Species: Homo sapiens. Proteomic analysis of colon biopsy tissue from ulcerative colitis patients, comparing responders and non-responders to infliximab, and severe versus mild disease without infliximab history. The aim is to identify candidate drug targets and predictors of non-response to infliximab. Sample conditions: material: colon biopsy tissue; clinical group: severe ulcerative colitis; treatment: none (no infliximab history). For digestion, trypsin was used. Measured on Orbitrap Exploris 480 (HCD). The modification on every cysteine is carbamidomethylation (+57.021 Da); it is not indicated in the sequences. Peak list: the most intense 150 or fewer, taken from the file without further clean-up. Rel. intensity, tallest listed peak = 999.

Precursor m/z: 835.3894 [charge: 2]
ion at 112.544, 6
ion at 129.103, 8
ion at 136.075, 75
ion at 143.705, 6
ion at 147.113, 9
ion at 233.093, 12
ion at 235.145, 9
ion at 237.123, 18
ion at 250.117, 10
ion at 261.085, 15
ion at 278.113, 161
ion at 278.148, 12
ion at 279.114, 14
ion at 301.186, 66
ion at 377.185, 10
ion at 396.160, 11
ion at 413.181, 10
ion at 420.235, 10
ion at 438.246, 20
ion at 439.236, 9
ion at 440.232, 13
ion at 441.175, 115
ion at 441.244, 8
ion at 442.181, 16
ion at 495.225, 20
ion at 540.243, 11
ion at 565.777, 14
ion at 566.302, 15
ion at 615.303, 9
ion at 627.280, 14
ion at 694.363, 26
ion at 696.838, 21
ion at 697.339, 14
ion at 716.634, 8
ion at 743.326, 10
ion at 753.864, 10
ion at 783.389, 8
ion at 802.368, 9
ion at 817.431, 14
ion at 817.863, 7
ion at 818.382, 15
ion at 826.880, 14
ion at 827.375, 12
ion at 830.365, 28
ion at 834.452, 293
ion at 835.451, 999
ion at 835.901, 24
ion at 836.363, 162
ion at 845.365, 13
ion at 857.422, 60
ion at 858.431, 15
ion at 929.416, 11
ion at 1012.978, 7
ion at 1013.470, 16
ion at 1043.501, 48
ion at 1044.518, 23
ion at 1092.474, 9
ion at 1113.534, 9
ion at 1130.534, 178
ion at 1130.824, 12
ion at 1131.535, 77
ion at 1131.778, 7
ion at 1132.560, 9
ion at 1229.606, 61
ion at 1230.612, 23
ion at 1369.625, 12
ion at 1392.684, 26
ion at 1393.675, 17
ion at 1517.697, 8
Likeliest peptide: YNYVSWYQQHPGK
Certainty: near certain, 99%
Theoretical neutral mass: 1668.7685 Da | Error: -2.5 ppm | Precursor neutral mass: 1668.764 Da | Termini: one end was not made by the enzyme | Stretches of unproven order: P11-G12
Peak identities: 147.113 [y1], 301.186 [y3], 438.246 [y4], 566.302 [y5], 694.363 [y6], 857.422 [y7], 1043.501 [y8], 1130.534 [y9], 565.777 [y9^2], 1229.606 [y10], 615.303 [y10^2], 1392.684 [y11], 696.838 [y11^2], 753.864 [y12^2], 278.113 [b2], 441.175 [b3], 540.243 [b4], 627.280 [b5], 129.103 [y1-H2O], 420.235 [y4-H2O], 261.085 [b2-NH3], 250.117 [a2], 413.181 [a3], 826.880 [p-NH3^2], 136.075 [Y immonium], 279.114 [b2+i], 442.181 [b3+i], 697.339 [y11^2+i], 827.375 [p-NH3^2+i], 858.431 [y7+i], 1131.535 [y9+i], 1230.612 [y10+i]